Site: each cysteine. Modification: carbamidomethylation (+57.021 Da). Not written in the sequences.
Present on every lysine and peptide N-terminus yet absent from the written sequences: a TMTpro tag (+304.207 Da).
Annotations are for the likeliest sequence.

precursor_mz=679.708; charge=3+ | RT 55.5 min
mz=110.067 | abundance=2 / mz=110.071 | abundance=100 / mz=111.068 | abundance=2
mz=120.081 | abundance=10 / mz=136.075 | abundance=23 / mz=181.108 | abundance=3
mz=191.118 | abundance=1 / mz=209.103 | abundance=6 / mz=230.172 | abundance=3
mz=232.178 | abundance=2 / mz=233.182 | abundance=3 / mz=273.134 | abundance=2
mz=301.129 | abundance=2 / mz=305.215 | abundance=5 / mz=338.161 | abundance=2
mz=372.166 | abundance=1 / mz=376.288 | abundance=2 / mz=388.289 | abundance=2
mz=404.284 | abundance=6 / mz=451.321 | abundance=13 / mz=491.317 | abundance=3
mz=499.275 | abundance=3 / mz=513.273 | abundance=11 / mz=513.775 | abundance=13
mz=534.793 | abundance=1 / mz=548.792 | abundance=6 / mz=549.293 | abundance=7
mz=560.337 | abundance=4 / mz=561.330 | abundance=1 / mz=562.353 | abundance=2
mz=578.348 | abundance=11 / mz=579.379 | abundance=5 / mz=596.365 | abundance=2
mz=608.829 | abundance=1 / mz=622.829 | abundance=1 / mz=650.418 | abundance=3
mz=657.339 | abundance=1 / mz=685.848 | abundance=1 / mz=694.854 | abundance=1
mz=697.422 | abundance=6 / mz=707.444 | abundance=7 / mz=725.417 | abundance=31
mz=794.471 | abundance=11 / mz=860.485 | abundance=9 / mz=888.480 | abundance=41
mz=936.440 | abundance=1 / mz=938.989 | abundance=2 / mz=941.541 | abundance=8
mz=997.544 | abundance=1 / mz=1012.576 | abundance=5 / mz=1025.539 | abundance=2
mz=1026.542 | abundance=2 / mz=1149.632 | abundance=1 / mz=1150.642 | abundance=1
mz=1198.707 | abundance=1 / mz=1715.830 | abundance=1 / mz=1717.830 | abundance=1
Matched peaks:
- imm. H, 110.071
- imm. F, 120.081
- imm. Y, 136.075
- int(HA-CO), 181.108
- int(HA), 209.103
- int(YH-CO), 273.134
- int(YH), 301.129
- intact tag, 305.215
- int(YHA), 372.166
- a1, 376.288
- b1, 404.284
- y1, 451.321
- b2, 491.317
- b6^2, 513.273
- b6^2 M+1, 513.775
- b7^2, 548.792
- b7^2 M+1, 549.293
- b3-H2O, 560.337
- y2-NH3, 562.353
- b3, 578.348
- y2, 579.379
- y3, 650.418
- a4, 697.422
- y4, 707.444
- b4, 725.417
- y5, 794.471
- a5, 860.485
- b5, 888.480
- y6, 941.541
- a6, 997.544
- y7, 1012.576
- b6, 1025.539
- y8, 1149.632
- y8 M+1, 1150.642
Peptide candidates:
- VSSFYHAFSGAQK | very high, 99%
Mods: only the fixed ones | Formula: C82[13C]14H143N19[15N]4O25 | Share of listed intensity explained: 91% | Cleavages seen: 12 of 12 | Measured neutral mass: 2036.102 Da | Cleavage: one end was not made by the enzyme | Order taken from the database: none

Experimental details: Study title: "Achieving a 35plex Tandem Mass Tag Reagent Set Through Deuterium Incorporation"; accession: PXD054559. The analysed material came from Homo sapiens. Cell lysis in 8 M urea/EPPS, reduction (TCEP), alkylation (iodoacetamide), chloroform-methanol precipitation, Lys-C/trypsin digestion, TMTpro/TMTproD labelling with bridge channel, pooling, Sep-Pak desalting; Orbitrap Exploris 480 / Eclipse LC-MS/MS. Protein cleavage by trypsin. Fragmentation technique: HCD.